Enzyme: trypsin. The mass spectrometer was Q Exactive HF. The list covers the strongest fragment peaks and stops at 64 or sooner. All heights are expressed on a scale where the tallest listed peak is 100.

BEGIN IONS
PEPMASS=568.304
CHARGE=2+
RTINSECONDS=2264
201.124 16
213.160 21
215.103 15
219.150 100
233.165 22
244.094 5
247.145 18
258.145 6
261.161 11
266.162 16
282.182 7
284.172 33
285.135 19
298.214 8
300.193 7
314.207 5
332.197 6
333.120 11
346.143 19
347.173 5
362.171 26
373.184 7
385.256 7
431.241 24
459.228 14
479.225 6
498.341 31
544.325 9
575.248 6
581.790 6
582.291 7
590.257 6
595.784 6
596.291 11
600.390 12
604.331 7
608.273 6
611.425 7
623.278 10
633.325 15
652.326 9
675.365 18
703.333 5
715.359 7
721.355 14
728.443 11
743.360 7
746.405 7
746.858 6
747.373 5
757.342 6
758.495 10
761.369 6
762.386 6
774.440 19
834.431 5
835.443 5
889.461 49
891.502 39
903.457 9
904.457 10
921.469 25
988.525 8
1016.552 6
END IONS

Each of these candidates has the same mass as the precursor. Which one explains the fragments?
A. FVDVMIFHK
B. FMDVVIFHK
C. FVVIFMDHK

A.

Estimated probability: 99%
Fragment ions:
a2 219.150
b2 247.145
y2-H2O 266.162
y2 284.172
internal-DVM 346.143
b3 362.171
y3 431.241
internal-DVMI 459.228
y4 544.325
y5 675.365
y6 774.440
y7 889.461
y8 988.525